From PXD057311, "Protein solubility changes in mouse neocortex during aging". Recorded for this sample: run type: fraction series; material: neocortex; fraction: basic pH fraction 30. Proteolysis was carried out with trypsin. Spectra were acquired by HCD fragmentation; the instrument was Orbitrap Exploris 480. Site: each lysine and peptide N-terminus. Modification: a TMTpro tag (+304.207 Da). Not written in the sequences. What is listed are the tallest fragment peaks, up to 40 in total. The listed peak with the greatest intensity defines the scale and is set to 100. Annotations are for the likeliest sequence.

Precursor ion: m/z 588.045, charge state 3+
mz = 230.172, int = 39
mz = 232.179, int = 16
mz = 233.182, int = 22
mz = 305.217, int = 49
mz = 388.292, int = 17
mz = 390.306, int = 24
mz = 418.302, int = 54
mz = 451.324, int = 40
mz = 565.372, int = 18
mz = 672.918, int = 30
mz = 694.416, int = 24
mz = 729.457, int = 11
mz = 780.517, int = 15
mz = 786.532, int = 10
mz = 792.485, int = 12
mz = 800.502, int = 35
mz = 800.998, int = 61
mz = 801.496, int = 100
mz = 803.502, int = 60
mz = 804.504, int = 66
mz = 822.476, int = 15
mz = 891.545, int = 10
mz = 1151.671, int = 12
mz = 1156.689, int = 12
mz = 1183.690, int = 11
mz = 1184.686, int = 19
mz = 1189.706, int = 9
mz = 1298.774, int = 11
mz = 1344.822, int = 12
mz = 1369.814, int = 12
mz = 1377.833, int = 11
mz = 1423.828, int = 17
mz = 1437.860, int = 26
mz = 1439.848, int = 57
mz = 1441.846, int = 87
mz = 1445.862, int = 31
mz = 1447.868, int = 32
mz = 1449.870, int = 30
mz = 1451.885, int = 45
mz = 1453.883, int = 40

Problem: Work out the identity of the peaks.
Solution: 418.302 is b1, 305.217 is tag ion, 451.324 is y1, 672.918 is y6^2+, 390.306 is a1, 694.416 is b3, 565.372 is b2, 822.476 is b4, 1344.822 is y6

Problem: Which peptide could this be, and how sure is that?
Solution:
  IFEQGKK [near certain]

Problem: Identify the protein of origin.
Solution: Metabotropic glutamate receptor 7 (Grm7, Q68ED2), residues 683 to 689 (other genes whose proteins hold it: 1).

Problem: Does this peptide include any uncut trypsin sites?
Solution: The number of missed sites is 1: after K6.

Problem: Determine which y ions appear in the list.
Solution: y1 and y6.